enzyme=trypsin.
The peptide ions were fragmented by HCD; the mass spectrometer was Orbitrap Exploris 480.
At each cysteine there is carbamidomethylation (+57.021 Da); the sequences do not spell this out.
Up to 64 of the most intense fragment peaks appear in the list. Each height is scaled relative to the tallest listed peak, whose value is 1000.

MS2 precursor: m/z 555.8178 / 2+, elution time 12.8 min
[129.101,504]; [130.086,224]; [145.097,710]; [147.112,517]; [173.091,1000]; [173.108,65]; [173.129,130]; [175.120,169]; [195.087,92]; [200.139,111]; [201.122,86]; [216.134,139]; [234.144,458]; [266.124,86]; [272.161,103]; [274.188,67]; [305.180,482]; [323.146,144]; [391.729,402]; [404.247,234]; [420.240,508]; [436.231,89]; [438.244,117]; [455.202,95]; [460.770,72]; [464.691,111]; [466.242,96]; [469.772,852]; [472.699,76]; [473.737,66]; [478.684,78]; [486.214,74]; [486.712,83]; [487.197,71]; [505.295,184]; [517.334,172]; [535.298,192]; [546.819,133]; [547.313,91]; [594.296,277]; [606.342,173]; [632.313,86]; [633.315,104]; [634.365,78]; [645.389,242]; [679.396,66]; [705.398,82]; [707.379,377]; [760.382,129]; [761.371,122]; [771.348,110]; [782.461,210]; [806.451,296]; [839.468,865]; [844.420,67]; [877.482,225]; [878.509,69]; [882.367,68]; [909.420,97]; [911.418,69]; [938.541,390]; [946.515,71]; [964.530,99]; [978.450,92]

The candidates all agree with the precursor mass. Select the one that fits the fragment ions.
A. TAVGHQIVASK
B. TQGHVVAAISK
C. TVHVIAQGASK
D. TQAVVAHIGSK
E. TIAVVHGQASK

The answer is A, TAVGHQIVASK. b and y ions matched: 21 for A, 5 for B, 8 for C, 7 for D and 7 for E.

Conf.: 99%
Explained peaks: y(1)-H2O at 129.101; y(1)-NH3 at 130.086; a(2) at 145.097; y(1) at 147.112; b(2) at 173.091; internal-GH at 195.087; y(2)-H2O at 216.134; y(2) at 234.144; internal-HQ at 266.124; b(3) at 272.161; y(3) at 305.180; internal-GHQ at 323.146; y(7)(2+) at 391.729; y(4) at 404.247; y(8)(2+) at 420.240; internal-GHQI at 436.231; a(5) at 438.244; y(9)-H2O(2+) at 460.770; b(5) at 466.242; y(9)(2+) at 469.772; y(10)(2+) at 505.295; y(5) at 517.334; prec-H2O(2+) at 546.819; b(6) at 594.296; y(6) at 645.389; b(7) at 707.379; y(7) at 782.461; b(8) at 806.451; y(8) at 839.468; b(9) at 877.482; y(9) at 938.541; b(10)-H2O at 946.515; b(10) at 964.530